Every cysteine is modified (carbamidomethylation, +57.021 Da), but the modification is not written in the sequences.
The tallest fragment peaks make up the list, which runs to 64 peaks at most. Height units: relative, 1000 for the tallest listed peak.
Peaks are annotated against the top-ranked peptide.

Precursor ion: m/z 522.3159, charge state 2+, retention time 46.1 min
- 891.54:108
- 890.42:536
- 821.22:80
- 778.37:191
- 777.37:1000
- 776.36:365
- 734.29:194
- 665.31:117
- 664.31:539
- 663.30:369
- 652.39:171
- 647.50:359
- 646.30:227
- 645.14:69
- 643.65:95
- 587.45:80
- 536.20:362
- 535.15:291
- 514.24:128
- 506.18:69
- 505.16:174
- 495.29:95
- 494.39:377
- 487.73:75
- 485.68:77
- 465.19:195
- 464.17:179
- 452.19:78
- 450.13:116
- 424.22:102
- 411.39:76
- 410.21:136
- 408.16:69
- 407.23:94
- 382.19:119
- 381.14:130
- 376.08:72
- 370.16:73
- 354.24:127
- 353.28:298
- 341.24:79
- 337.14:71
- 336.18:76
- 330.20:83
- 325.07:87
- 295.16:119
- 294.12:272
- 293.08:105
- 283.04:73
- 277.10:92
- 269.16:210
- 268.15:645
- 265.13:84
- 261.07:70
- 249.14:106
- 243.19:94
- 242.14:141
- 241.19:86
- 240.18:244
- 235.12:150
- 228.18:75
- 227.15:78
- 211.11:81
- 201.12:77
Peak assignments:
294.12 → y2 +FK
407.23 → y3 +L
464.17 → y4 +G
535.15 → y5 +A
663.30 → y6 +Q
776.36 → y7 +L
381.14 → b4
277.10 → y2-NH3
646.30 → y6-NH3
268.15 → b3 or y5++
Peptide call: GPLLQAGLFK, confident
Modifications: none
Elemental formula: C50H82N12O12
Explained intensity: 24%
Cleavages seen: 6 of 9
Source protein: Plipastatin synthase subunit A (ppsA, P39845)
Residues: 2208-2217
Species: Bacillus subtilis
Order not shown by the fragments: G1-L3, F9-K10

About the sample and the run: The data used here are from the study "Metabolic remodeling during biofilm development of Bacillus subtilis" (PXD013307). Sampled organism(s): Bacillus subtilis subsp. subtilis NCIB 3610 = ATCC 6051 = DSM 10. Recorded for this sample: strain: NCIB 3610; material: pellicle biofilm cells; time: 32 h. Enzymatic digestion was performed using trypsin. Fragmentation by HCD. Low-resolution MS/MS; allow 0.5 m/z on fragment masses.